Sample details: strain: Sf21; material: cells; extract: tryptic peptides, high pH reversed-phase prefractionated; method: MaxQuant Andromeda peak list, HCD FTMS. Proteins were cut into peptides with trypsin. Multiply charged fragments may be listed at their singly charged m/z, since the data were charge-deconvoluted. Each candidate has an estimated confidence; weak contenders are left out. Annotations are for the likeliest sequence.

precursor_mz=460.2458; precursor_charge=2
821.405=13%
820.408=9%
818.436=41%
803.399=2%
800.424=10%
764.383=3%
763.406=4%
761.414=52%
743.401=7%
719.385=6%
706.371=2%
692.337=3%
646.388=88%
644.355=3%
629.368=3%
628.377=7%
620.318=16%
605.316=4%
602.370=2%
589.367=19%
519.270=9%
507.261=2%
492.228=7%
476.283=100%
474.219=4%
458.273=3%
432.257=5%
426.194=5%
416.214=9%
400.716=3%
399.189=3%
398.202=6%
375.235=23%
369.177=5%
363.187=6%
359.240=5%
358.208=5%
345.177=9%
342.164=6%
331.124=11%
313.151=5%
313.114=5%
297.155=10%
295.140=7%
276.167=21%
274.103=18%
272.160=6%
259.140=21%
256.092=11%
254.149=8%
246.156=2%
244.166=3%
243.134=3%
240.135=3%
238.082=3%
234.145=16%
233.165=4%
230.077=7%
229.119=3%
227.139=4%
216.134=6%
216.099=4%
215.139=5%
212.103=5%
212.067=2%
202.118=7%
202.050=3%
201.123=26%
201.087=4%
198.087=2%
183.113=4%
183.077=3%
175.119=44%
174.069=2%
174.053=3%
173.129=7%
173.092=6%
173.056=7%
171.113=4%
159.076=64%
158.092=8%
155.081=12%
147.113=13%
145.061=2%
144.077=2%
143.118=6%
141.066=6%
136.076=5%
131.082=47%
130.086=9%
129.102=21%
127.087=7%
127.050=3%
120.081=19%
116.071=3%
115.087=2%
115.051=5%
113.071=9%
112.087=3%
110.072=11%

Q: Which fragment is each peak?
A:
mz,ion
175.119,y1 +R
276.167,y2 +T
375.235,y3 +V
476.283,y4 +T
589.367,y5 +L
646.388,y6 +G
761.414,y7 +D
818.436,y8 +G
159.076,b2 +TG
274.103,b3 +D
331.124,b4 +G
158.092,y1-NH3
259.140,y2-NH3
358.208,y3-NH3
458.273,y4-H2O
628.377,y6-H2O
629.368,y6-NH3
743.401,y7-H2O
800.424,y8-H2O
400.716,y8-H2O++
141.066,b2-H2O
256.092,b3-H2O
313.114,b4-H2O
426.194,b5-H2O
131.082,a2
143.118,internal-GL-CO
145.061,internal-GD-CO
171.113,internal-GL
173.056,internal-GD
173.129,internal-TV-CO
183.113,internal-TV-H2O
201.123,internal-TV
215.139,internal-LT
230.077,internal-GDG
254.149,internal-GLT-H2O
272.160,internal-GLT
112.087,imm. R-NH3

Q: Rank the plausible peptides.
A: TGDGLTVTR, 99%

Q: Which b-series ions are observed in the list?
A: b2, b3 and b4.

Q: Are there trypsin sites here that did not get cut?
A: Zero missed sites.

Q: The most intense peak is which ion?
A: Identity of m/z 476.283: y4 - the last 4 residues (TVTR), charge 1+.

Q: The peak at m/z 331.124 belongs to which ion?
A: The ion b4 gives the peak at m/z 331.124; it corresponds to the first 4 residues (TGDG), charge 1+.